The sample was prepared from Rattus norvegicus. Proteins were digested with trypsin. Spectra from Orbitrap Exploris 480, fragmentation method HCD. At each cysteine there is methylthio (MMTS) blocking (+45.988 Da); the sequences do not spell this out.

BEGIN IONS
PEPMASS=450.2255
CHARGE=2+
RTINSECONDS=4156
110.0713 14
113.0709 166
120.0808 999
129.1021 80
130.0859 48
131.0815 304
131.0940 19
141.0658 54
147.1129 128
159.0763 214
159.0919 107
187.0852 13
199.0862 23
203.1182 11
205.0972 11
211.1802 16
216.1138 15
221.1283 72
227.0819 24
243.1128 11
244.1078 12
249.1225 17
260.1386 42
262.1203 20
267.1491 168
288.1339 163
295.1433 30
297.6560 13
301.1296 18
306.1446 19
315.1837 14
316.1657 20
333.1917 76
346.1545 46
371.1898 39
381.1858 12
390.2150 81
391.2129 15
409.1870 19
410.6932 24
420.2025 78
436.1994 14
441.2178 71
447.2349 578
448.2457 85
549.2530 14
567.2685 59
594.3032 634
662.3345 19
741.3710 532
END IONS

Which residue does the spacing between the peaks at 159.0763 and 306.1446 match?
Observed difference: 147.0683. Matching residue: phenylalanine (F). Residue mass: 147.0684.

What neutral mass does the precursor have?
Neutral mass: 898.436 Da; formula: (m/z − 1.00728) × 2.

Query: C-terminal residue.
Lysine, K.

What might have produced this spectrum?
GTFFGGWK
Reliability: almost certain

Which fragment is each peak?
147.1129 [y1] | 333.1917 [y2] | 390.2150 [y3] | 447.2349 [y4] | 594.3032 [y5] | 297.6560 [y5 2+] | 741.3710 [y6] | 371.1898 [y6 2+] | 159.0763 [b2] | 306.1446 [b3] | 129.1021 [y1-H2O] | 130.0859 [y1-NH3] | 315.1837 [y2-H2O] | 316.1657 [y2-NH3] | 141.0658 [b2-H2O] | 288.1339 [b3-H2O] | 131.0815 [a2] | 441.2178 [precursor-H2O 2+] | 205.0972 [int FG] | 216.1138 [int GW-CO] | 221.1283 [int TF-CO] | 244.1078 [int GW] | 249.1225 [int TF] | 262.1203 [int FGG] | 267.1491 [int FF-CO] | 295.1433 [int FF] | 301.1296 [int GGW] | 409.1870 [int FFGG] | 120.0808 [imm F] | 159.0919 [imm W]

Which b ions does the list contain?
b2 and b3.

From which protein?
All-trans-retinol dehydrogenase [NAD(+)] ADH4 (Adh4, Q64563), residues 319 to 326.

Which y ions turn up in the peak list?
y1, y2, y3, y4, y5 and y6.

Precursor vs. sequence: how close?
Against the calculated m/z of 450.2241, the error is +3.0 ppm.